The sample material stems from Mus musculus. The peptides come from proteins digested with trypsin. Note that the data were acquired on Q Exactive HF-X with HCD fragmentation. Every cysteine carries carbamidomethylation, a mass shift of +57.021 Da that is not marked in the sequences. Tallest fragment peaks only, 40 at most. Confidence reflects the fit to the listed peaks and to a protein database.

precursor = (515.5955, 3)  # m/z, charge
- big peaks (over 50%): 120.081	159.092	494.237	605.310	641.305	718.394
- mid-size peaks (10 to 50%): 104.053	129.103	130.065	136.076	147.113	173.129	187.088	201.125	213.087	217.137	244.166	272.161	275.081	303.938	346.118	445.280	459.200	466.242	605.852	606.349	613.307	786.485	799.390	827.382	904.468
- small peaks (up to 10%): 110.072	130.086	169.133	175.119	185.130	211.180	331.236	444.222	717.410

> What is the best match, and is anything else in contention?
#1 RSSYFWLCNALK - 99%

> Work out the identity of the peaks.
imm. F	120.081
y1-H2O	129.103
y1-NH3	130.086
imm. Y	136.076
y1	147.113
imm. W	159.092
internal AL	185.130
internal CN	275.081
y3	331.236
internal CNA	346.118
y7-NH3++	444.222
y4	445.280
internal LCNA	459.200
a4	466.242
b4	494.237
y5	605.310
a5	613.307
b5	641.305
y6	718.394
a6	799.390
b6	827.382
y7	904.468

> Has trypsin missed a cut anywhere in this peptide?
No cut occurred after R1, so the count is 1.

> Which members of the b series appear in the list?
b4, b5 and b6.

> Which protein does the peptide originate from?
Glutamine--tRNA ligase (Qars1, Q8BML9), residues 464 to 475.